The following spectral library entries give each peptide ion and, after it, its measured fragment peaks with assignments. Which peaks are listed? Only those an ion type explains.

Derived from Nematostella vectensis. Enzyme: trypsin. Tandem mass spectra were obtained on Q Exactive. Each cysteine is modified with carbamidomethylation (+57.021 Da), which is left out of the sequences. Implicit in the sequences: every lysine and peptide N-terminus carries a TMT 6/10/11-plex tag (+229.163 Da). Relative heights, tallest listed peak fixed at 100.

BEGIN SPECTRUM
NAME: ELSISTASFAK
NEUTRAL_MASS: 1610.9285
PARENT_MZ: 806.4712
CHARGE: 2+
120.081(5) <imm. F>
230.169(100) <whole tag>
331.216(23) <a1>
359.211(76) <b1>
376.274(49) <y1>
444.300(13) <a2>
447.311(33) <y2>
472.295(38) <b2>
531.332(6) <a3>
541.316(11) <b3-18>
559.327(61) <b3>
594.378(20) <y3>
644.416(11) <a4>
654.400(10) <b4-18>
672.410(25) <b4>
681.410(31) <y4>
741.431(4) <b5-18>
752.447(21) <y5>
759.442(21) <b5>
832.495(3) <a6>
842.478(11) <b6-18>
853.494(20) <y6>
860.489(12) <b6>
903.533(2) <a7>
913.516(7) <b7-18>
922.515(3) <y7-18>
931.526(16) <b7>
940.526(46) <y7>
990.567(2) <a8>
1000.546(7) <b8-18>
1018.557(15) <b8>
1053.610(14) <y8>
1137.631(3) <a9>
1140.642(23) <y9>
1147.615(10) <b9-18>
1165.624(5) <b9>
1236.662(10) <b10>
1253.725(17) <y10>
END SPECTRUM
Probability correct: 99%

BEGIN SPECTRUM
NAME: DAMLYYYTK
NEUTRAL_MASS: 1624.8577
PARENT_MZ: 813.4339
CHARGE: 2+
136.075(13) <imm. Y>
230.169(100) <whole tag>
345.196(28) <b1>
376.274(42) <y1>
388.237(10) <a2>
416.232(26) <b2>
477.321(24) <y2>
519.277(10) <a3>
547.273(49) <b3>
632.361(9) <a4>
640.384(24) <y3>
660.356(45) <b4>
795.424(10) <a5>
803.446(26) <y4>
823.419(36) <b5>
958.489(7) <a6>
966.509(25) <y5>
986.481(21) <b6>
1079.593(12) <y6>
1149.546(11) <b7>
1210.638(8) <y7>
1250.584(3) <b8>
1281.669(9) <y8>
END SPECTRUM
Probability correct: 99%

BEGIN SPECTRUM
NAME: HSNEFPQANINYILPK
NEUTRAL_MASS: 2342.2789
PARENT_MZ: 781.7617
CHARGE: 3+
110.070(2) <imm. H>
120.079(7) <imm. F>
136.074(5) <imm. Y>
186.085(3) <internal AN>
198.121(3) <internal PQ-28>
200.137(3) <internal NI-28>
226.116(19) <internal PQ>
228.131(6) <internal NI>
230.167(17) <whole tag>
250.115(4) <internal NY-28>
278.110(5) <internal NY>
297.152(9) <internal PQA>
342.173(2) <internal NIN>
367.224(5) <b1>
376.271(22) <y1>
391.192(7) <internal INY>
411.193(12) <internal PQAN>
454.255(2) <b2>
473.322(100) <y2>
524.276(3) <internal PQANI>
568.297(6) <b3>
568.394(2) <y3-18>
586.405(23) <y3>
638.317(2) <internal PQANIN>
669.344(4) <a4>
697.337(28) <b4>
699.488(10) <y4>
816.410(15) <a5>
826.392(2) <b5-18>
844.404(60) <b5>
862.549(4) <y5>
941.455(5) <b6>
976.591(5) <y6>
1041.519(4) <a7>
1069.513(18) <b7>
1140.548(13) <b8>
1226.595(2) <a9>
1254.591(12) <b9>
1350.655(1) <b10-17>
1367.673(7) <b10>
1464.687(2) <b11-17>
1481.711(2) <b11>
1644.774(2) <b12>
END SPECTRUM
Probability correct: 99%